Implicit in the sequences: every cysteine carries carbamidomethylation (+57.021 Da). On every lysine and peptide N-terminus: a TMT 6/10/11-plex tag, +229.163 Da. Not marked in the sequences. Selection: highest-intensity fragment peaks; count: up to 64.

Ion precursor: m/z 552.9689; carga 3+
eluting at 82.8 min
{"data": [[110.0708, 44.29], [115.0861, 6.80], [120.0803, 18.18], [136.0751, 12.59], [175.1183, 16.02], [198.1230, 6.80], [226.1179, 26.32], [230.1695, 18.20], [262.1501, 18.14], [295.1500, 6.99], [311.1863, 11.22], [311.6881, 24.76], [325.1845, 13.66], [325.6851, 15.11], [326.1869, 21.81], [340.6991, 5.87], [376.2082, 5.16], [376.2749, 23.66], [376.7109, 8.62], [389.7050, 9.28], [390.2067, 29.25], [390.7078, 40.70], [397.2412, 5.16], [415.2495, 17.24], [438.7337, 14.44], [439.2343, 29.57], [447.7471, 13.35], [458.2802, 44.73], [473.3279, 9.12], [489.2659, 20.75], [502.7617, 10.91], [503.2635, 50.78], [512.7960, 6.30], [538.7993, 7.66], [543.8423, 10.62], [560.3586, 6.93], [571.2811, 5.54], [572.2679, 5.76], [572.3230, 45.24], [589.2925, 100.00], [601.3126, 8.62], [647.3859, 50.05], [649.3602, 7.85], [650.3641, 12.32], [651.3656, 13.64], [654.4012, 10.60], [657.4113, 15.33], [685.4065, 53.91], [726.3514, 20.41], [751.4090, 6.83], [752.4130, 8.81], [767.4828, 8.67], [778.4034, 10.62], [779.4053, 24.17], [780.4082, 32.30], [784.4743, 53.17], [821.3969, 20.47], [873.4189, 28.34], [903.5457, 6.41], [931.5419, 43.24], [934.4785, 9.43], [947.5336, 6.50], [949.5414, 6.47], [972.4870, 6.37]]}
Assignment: LDNIVFHPTESR - firm
Calculated monoisotopic mass: 1655.8834 Da; Explained intensity: 44%; From protein: Acyl-CoA dehydrogenase family member 11 (ACAD11, A0ABI8A4X9); Precursor neutral mass: 1655.885 Da; Order not fixed by the main ion series: L1-D2, P8-E10
Labelled peaks:
175.1183 y1
262.1501 y2
589.2925 y5
295.1500 y5++
726.3514 y6
873.4189 y7
972.4870 y8
458.2802 b2
572.3230 b3
685.4065 b4
784.4743 b5
931.5419 b6
571.2811 y5-H2O
572.2679 y5-NH3
657.4113 a4
903.5457 a6
110.0708 Imm-H
120.0803 Imm-F
230.1695 cleaved tag

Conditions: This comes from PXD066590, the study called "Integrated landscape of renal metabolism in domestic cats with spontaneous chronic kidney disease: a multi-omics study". Species: Felis catus. The sample: material: kidney cortex. Cleavage enzyme: trypsin. Source instrument: Orbitrap Fusion Lumos.